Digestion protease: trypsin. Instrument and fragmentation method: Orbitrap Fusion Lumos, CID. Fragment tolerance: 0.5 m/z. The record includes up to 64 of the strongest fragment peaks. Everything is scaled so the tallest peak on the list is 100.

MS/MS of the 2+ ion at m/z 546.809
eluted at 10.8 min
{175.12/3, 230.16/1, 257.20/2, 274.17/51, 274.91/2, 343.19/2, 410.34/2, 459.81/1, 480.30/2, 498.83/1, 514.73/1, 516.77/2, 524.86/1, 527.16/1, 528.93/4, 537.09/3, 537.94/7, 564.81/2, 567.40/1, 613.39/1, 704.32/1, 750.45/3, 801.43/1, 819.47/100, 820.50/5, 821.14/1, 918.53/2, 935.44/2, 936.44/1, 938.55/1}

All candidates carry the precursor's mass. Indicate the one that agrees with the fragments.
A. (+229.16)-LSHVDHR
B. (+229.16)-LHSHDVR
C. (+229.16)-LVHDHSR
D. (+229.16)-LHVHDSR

(+229.16)-LHSHDVR, listed as B.

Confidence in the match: high
Annotated peaks:
819.47 b5
274.17 y2
537.94 p-H2O++
820.50 b5 iso1
750.45 y6
175.12 y1
257.20 y2-NH3
918.53 b6